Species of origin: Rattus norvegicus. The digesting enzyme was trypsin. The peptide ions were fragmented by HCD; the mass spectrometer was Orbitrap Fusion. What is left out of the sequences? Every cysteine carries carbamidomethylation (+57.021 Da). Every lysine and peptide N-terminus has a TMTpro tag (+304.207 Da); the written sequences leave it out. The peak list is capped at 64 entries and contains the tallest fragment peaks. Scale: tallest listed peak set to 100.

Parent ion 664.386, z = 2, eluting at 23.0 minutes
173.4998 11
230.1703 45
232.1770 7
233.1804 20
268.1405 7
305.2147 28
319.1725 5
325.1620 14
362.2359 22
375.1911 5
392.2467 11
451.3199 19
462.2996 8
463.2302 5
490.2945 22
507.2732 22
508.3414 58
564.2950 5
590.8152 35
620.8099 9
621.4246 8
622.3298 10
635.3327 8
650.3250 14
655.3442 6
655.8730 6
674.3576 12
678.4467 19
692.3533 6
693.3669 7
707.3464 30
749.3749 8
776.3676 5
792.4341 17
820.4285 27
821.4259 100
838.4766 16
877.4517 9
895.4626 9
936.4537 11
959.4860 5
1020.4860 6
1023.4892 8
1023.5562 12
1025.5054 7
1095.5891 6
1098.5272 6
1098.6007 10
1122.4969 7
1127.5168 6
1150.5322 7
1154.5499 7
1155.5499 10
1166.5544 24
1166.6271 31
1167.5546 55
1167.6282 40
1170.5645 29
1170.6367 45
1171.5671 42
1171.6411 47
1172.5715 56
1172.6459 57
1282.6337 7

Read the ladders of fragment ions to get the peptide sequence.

A neutral mass of 1326.757 Da follows from the precursor at m/z 664.386 with charge 2+.

y ladder, read from the C-terminal end, beginning with water plus a proton (19.018):
y1 451.3199: +432.3021 = K(+304.21)
y2 508.3414: +57.0215 = G
y3 621.4246: +113.0832 = L/I
y4 678.4467: +57.0221 = G
y5 838.4766: +160.0299 = C(+57.02)
Beyond the last y ion, up to the whole peptide (MH+): 489.29 = tentatively A + N, or G + Q, after taking off the terminal +304.21, order unknown

b series (read from the N-terminus; start 1.007, a proton):
b1 362.2359: +361.2286 = G with the terminal +304.21
b2 490.2945: +128.0586 = Q
b3 650.3250: +160.0305 = C(+57.02)
b4 707.3464: +57.0214 = G
b5 820.4285: +113.0821 = L/I
b6 877.4517: +57.0232 = G
MH+ minus water minus the last b ion: 432.30 = K(+304.21)

The matching peptide is GQCGIGK; 1326.758 Da is its calculated mass. The mass differences alone cannot distinguish L from I.

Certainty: 99%
What each peak is:
451.3199	y1
508.3414	y2
621.4246	y3
678.4467	y4
838.4766	y5
362.2359	b1
490.2945	b2
650.3250	b3
707.3464	b4
820.4285	b5
877.4517	b6
462.2996	a2
622.3298	a3
792.4341	a5
655.8730	precursor-NH3++
305.2147	intact tag